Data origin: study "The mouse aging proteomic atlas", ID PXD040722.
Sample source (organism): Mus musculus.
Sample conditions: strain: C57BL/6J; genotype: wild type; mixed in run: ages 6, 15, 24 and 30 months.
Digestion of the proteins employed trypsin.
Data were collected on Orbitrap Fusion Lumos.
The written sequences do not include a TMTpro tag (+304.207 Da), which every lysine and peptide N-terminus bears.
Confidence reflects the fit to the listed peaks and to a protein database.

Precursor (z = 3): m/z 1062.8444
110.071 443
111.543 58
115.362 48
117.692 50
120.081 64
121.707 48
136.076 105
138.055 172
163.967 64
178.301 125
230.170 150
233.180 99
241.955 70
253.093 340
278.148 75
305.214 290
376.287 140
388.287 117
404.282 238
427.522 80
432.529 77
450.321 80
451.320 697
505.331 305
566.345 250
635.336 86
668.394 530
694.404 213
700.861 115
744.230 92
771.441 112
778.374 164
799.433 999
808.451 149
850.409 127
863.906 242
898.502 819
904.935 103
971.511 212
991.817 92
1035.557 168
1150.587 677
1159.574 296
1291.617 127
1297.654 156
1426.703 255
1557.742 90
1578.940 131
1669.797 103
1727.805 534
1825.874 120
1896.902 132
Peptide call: VTYMVHDFEEGGGVAMGMYNQDK, probability 99%
PTMs: only the fixed ones; Chemical formula: C127[13C]14H214N30[15N]4O43S3; Source protein: Isocitrate dehydrogenase [NADP] cytoplasmic (Idh1, O88844); Organism: Mus musculus; Precursor neutral mass: 3185.511 Da
Annotated peaks:
m/z 799.433: b4
m/z 898.502: b5
m/z 451.320: y1
m/z 1150.587: b7
m/z 668.394: b3
m/z 110.071: imm(H)
m/z 253.093: HD internal
m/z 505.331: b2
m/z 1159.574: y7
m/z 305.214: tag ion
m/z 1426.703: b9
m/z 566.345: y2
m/z 863.906: b13 2+
m/z 404.282: b1
m/z 694.404: y3
m/z 971.511: y5
m/z 1035.557: b6
m/z 778.374: b10 2+
m/z 1297.654: b8
m/z 808.451: y4
m/z 376.287: a1
m/z 1896.902: b15
m/z 1825.874: b14
m/z 771.441: a4
m/z 136.076: imm(Y)
m/z 1669.797: b12
m/z 1557.742: y12-NH3
m/z 120.081: imm(F)